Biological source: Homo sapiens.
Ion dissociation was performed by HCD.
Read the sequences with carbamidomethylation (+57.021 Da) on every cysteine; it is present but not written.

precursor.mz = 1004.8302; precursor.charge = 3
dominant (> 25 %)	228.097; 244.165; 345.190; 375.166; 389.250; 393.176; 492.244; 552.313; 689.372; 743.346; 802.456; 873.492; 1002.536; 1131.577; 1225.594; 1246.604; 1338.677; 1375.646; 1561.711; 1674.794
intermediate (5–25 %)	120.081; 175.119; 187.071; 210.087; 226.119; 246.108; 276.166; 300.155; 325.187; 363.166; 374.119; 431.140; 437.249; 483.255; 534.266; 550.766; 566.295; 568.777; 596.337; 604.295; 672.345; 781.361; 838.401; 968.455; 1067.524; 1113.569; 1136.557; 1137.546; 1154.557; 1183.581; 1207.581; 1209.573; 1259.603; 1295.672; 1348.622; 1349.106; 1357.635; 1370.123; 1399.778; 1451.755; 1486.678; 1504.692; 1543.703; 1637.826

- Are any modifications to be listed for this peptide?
  Yes, it carries carbamylation on the N-terminus.

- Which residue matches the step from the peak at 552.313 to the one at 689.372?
  Spacing 137.059 -> histidine (H), residue mass 137.059.

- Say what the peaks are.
  175.119,y(1)
276.166,y(2)
389.250,y(3)
552.313,y(4)
689.372,y(5)
345.190,y(5)++
802.456,y(6)
873.492,y(7)
437.249,y(7)++
1002.536,y(8)
1131.577,y(9)
566.295,y(9)++
1246.604,y(10)
1375.646,y(11)
1504.692,y(12)
1561.711,y(13)
781.361,y(13)++
1674.794,y(14)
246.108,b(2)
393.176,b(3)
492.244,b(4)
743.346,b(6)
968.455,b(8)
1067.524,b(9)
534.266,b(9)++
1154.557,b(10)
1225.594,b(11)
1338.677,b(12)
1451.755,b(13)
1637.826,b(15)
672.345,y(5)-NH3
1113.569,y(9)-H2O
1357.635,y(11)-H2O
1486.678,y(12)-H2O
1543.703,y(13)-H2O
228.097,b(2)-H2O
375.166,b(3)-H2O
568.777,b(10)-H2O++
1207.581,b(11)-H2O
604.295,b(11)-H2O++
187.071,int GE
226.119,int PQ
300.155,int LGE
325.187,int PQV
374.119,int EED
431.140,int GEED
483.255,int PQVSA
596.337,int PQVSAL
120.081,imm. F

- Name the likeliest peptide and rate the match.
  [+43.0058]-TTFVNHPQVSALLGEEDEEALHYLTR
Probability: 0.99

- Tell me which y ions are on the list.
  y1, y2, y3, y4, y5, y6, y7, y8, y9, y10, y11, y12, y13 and y14.

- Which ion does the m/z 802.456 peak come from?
  m/z 802.456 is assigned as y(6), that is, the last 6 residues (LHYLTR), charge 1+.

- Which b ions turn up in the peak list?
  b2, b3, b4, b6, b8, b9, b10, b11, b12, b13 and b15.